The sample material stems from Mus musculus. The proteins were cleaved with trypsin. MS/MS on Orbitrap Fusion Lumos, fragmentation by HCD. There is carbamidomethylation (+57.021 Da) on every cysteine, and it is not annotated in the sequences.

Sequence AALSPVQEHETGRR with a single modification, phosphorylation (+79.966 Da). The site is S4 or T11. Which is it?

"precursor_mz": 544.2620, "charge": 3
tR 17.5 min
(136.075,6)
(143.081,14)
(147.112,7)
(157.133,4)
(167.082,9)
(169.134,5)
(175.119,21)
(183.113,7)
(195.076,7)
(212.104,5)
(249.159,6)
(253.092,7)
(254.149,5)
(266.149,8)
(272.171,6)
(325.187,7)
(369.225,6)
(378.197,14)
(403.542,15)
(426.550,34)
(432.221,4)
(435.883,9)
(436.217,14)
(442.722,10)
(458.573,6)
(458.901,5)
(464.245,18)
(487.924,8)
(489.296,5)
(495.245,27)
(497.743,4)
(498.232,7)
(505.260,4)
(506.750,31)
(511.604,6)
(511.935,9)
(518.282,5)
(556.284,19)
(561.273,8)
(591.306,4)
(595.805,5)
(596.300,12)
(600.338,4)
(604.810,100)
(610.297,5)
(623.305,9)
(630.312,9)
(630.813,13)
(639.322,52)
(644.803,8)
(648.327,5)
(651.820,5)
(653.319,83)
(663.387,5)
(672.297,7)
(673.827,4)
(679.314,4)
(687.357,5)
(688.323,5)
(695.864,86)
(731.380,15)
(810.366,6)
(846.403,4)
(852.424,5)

S4 accounts for y8++ at 506.750, y9++ at 556.284 and y10++ at 604.810, which T11 cannot do. The site is S4, and the peptide is written AALS(ph)PVQEHETGRR.

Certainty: 99%
Peak annotations: 175.119 (y1), 489.296 (y4), 378.197 (y6++), 442.722 (y7++), 506.750 (y8++), 556.284 (y9++), 604.810 (y10++), 143.081 (b2), 497.743 (y8-H2O++), 498.232 (y8-NH3++), 595.805 (y10-H2O++), 596.300 (y10-NH3++), 639.322 (y11-H3PO4++), 679.314 (y11-H2O++), 695.864 (y12-H3PO4++), 731.380 (y13-H3PO4++), 325.187 (b4-H3PO4), 511.604 (p-H3PO4+++), 511.935 (p-H3PO4+++ iso1)